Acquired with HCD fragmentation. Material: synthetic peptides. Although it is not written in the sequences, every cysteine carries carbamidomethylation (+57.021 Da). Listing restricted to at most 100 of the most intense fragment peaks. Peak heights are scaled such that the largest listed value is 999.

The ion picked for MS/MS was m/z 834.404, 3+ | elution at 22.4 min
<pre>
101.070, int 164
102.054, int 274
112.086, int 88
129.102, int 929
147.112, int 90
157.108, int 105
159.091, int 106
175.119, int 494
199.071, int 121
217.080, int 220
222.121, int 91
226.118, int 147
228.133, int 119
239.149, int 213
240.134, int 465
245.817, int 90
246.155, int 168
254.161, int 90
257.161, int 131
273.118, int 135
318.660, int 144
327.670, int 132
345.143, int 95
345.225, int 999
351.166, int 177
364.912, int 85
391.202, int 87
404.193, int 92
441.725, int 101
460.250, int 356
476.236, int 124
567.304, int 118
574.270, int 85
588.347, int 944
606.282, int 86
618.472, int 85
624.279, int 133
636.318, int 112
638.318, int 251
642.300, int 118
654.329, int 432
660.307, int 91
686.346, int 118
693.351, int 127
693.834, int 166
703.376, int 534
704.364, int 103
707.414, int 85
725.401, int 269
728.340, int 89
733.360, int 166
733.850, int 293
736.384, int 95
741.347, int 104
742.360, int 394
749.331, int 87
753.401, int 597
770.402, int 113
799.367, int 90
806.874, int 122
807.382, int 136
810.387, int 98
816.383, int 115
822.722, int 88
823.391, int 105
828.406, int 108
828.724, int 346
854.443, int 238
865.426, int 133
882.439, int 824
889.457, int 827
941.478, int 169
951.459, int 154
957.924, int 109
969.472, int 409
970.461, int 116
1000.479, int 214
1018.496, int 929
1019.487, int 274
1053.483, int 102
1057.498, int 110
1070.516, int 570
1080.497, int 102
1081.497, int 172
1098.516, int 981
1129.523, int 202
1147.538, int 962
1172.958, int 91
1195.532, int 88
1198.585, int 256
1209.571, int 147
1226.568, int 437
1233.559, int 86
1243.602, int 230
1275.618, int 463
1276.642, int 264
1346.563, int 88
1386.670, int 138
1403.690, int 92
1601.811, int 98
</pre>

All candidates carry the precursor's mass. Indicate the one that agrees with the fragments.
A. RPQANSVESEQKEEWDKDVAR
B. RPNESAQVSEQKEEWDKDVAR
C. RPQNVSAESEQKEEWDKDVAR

A

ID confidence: confident
Fragment annotation:
- 175.119: y1
- 246.155: y2
- 345.225: y3
- 460.250: y4
- 588.347: y5
- 703.376: y6
- 889.457: y7
- 1018.496: y8
- 1147.538: y9
- 574.270: y9++
- 1275.618: y10
- 638.318: y10++
- 1403.690: y11
- 810.387: y13++
- 254.161: b2
- 567.304: b5
- 654.329: b6
- 327.670: b6++
- 753.401: b7
- 882.439: b8
- 441.725: b8++
- 969.472: b9
- 1098.516: b10
- 1226.568: b11
- 742.360: b13++
- 806.874: b14++
- 157.108: y1-H2O
- 686.346: y6-NH3
- 1000.479: y8-H2O
- 1129.523: y9-H2O
- 1386.670: y11-NH3
- 693.351: y11-H2O++
- 693.834: y11-NH3++
- 636.318: b6-H2O
- 318.660: b6-H2O++
- 865.426: b8-NH3
- 951.459: b9-H2O
- 476.236: b9-H2O++
- 1080.497: b10-H2O
- 1081.497: b10-NH3
- 733.360: b13-H2O++
- 733.850: b13-NH3++
- 725.401: a7
- 854.443: a8
- 941.478: a9
- 1070.516: a10
- 1198.585: a11
- 828.406: parent-H2O+++
- 828.724: parent-NH3+++
- 199.071: int ES-H2O
- 217.080: int ES
- 226.118: int PQ
- 257.161: int QK
- 273.118: int ANS
- 101.070: immonium Q
- 102.054: immonium E
- 112.086: immonium R-NH3
- 159.091: immonium W
- 807.382: b14++ isotope